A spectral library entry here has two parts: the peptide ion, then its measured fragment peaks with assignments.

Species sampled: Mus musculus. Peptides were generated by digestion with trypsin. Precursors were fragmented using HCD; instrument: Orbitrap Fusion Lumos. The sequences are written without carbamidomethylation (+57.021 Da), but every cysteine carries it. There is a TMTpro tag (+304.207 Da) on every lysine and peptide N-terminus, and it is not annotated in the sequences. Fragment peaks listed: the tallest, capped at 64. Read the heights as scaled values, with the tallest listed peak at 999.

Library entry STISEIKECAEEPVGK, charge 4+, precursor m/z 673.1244
1. 102.055 : 97 "imm E"
2. 110.071 : 177
3. 120.081 : 117
4. 124.087 : 453
5. 136.075 : 150
6. 158.964 : 116
7. 169.134 : 581
8. 175.119 : 107
9. 178.053 : 137
10. 178.256 : 320
11. 178.265 : 376
12. 197.129 : 554
13. 210.026 : 248
14. 230.170 : 273
15. 242.150 : 140
16. 276.195 : 311
17. 305.214 : 274 "cleaved tag"
18. 310.213 : 145
19. 348.257 : 122
20. 352.735 : 108 "y(4)(2+)"
21. 388.288 : 269
22. 400.937 : 109
23. 439.274 : 121
24. 451.320 : 902 "y(1)"
25. 468.280 : 135
26. 479.770 : 135
27. 480.272 : 342
28. 480.772 : 495
29. 508.281 : 184
30. 508.342 : 602 "y(2)"
31. 508.782 : 717 "y(7)-NH3(2+)"
32. 509.283 : 999
33. 519.310 : 302
34. 551.827 : 256
35. 562.353 : 161
36. 564.404 : 160
37. 565.323 : 295
38. 565.825 : 558
39. 579.378 : 221
40. 606.377 : 172 "b(3)"
41. 607.411 : 175 "y(3)"
42. 622.369 : 228
43. 632.396 : 144
44. 663.886 : 142
45. 684.424 : 300 "b(7)(2+)"
46. 704.462 : 455 "y(4)"
47. 723.409 : 107
48. 742.443 : 186
49. 743.445 : 337
50. 746.437 : 188
51. 748.945 : 142 "b(8)(2+)"
52. 749.448 : 156 "b(8)(2+) isotope"
53. 808.460 : 320
54. 814.963 : 102
55. 822.456 : 277 "b(5)"
56. 864.479 : 140 "b(10)(2+)"
57. 905.509 : 125
58. 906.510 : 287
59. 907.514 : 382
60. 928.997 : 139 "b(11)(2+)"
61. 935.992 : 130
62. 936.502 : 210
63. 993.518 : 230 "b(12)(2+)"
64. 1035.562 : 175
How sure: 90%

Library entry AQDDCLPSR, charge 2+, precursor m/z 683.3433
1. 112.087 : 31 "imm R-NH3"
2. 158.092 : 33 "y(1)-NH3"
3. 175.119 : 198 "y(1)"
4. 178.053 : 31
5. 178.263 : 129
6. 185.092 : 38 "internal PS"
7. 202.118 : 29
8. 210.026 : 66
9. 230.171 : 159
10. 242.150 : 27
11. 245.125 : 45 "y(2)-NH3"
12. 283.104 : 39
13. 297.100 : 92
14. 299.171 : 47
15. 305.215 : 71 "cleaved tag"
16. 323.225 : 31
17. 324.167 : 33
18. 342.178 : 368 "y(3)-NH3"
19. 348.256 : 51 "a(1)"
20. 359.120 : 29 "internal QDD"
21. 359.204 : 235 "y(3)"
22. 376.252 : 176 "b(1)"
23. 409.000 : 49
24. 455.261 : 27 "y(4)-NH3"
25. 472.289 : 89 "y(4)"
26. 504.310 : 84 "b(2)"
27. 541.310 : 40
28. 618.327 : 27
29. 619.339 : 194 "b(3)"
30. 632.320 : 912 "y(5)"
31. 674.336 : 79 "precursor-H2O(2+)"
32. 705.350 : 27
33. 730.320 : 27 "y(6)-NH3"
34. 734.366 : 368 "b(4)"
35. 747.347 : 570 "y(6)"
36. 792.385 : 42
37. 803.388 : 69
38. 862.371 : 62 "y(7)"
39. 866.403 : 67 "a(5)"
40. 888.427 : 28
41. 889.434 : 61
42. 894.396 : 266 "b(5)"
43. 916.469 : 32
44. 979.486 : 110 "a(6)"
45. 990.433 : 126 "y(8)"
46. 1007.483 : 168 "b(6)"
47. 1047.501 : 35
48. 1061.473 : 74
49. 1118.484 : 51
50. 1134.513 : 33
51. 1136.515 : 186
52. 1187.527 : 39
53. 1188.517 : 65
54. 1190.529 : 86
55. 1191.530 : 166
56. 1193.536 : 191
57. 1205.541 : 424
58. 1207.551 : 247
59. 1208.552 : 903
60. 1209.555 : 999
61. 1234.537 : 37
62. 1235.545 : 38
63. 1236.548 : 63
64. 1239.560 : 34
How sure: 99%